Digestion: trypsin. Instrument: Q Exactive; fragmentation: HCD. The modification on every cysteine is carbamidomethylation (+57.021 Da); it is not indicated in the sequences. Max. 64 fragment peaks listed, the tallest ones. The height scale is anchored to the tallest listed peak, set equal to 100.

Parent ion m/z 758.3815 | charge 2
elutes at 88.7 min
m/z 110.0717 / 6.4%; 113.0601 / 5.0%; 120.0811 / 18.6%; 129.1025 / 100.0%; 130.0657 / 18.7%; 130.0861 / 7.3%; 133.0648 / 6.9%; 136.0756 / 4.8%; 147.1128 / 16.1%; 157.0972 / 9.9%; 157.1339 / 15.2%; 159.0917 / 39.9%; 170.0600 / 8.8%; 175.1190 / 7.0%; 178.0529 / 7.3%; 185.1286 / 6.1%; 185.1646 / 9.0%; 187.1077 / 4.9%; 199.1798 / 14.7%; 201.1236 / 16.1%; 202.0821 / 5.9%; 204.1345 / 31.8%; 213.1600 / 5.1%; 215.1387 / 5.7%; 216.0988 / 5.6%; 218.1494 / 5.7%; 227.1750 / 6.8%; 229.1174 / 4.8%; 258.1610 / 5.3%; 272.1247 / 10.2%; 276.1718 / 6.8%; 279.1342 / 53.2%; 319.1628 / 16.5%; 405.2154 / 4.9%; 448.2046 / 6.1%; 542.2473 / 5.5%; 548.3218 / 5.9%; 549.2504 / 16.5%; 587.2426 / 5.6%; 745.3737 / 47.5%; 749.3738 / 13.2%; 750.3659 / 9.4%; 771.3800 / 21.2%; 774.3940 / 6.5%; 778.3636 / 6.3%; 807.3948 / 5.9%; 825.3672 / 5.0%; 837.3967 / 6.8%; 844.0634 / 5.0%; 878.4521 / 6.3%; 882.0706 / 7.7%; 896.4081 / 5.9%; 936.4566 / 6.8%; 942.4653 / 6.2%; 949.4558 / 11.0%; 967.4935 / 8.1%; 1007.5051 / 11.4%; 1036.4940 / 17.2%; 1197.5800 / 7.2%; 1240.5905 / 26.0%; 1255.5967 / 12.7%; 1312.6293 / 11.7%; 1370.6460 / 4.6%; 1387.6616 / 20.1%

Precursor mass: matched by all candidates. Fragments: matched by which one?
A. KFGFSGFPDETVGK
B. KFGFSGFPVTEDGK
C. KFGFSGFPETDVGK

B, i.e. KFGFSGFPVTEDGK. b and y ions that find a matching peak: 10 for A, 15 for B and 10 for C.

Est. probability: 99%
Ions assigned: 120.0811 -> immonium F, 129.1025 -> y1-18, 130.0861 -> y1-17, 147.1128 -> y1, 187.1077 -> y2-17, 204.1345 -> y2, 258.1610 -> b2-18, 276.1718 -> b2, 319.1628 -> y3, 448.2046 -> y4, 542.2473 -> internal PVTED, 549.2504 -> y5, 745.3737 -> y7, 749.3738 -> p-18^2, 771.3800 -> b7, 949.4558 -> y9, 967.4935 -> b9, 1036.4940 -> y10, 1197.5800 -> b11, 1240.5905 -> y12, 1312.6293 -> b12, 1370.6460 -> y13-17, 1387.6616 -> y13